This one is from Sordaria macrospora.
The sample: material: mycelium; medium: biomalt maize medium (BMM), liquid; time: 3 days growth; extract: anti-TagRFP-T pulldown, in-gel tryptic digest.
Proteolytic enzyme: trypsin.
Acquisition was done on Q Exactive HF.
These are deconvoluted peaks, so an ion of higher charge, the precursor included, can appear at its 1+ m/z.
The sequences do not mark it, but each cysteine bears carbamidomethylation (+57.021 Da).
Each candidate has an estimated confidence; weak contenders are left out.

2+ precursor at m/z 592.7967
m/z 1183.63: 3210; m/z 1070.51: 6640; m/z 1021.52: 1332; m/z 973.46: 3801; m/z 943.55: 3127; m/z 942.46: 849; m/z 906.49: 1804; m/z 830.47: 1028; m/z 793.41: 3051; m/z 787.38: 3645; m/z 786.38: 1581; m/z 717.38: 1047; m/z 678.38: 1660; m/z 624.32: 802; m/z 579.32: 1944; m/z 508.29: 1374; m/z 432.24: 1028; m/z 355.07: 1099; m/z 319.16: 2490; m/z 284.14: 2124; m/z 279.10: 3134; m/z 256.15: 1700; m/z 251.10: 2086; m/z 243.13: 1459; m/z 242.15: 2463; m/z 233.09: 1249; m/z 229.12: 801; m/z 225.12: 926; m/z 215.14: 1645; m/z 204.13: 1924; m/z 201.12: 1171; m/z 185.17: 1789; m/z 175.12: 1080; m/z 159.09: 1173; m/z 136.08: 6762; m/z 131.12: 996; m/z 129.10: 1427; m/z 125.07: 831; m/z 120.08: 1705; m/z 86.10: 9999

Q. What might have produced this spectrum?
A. YDIDVFIDGK (0.99)

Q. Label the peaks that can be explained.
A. 204.13: y2, 319.16: y3, 432.24: y4, 579.32: y5, 678.38: y6, 793.41: y7, 906.49: y8, 1021.52: y9, 279.10: b2, 129.10: y1-H2O, 251.10: a2, 201.12: DI-CO internal, 229.12: DI internal, 86.10: imm(L/I), 120.08: imm(F), 136.08: imm(Y)

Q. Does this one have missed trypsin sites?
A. Missed cleavages: none.

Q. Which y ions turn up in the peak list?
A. y2, y3, y4, y5, y6, y7, y8 and y9.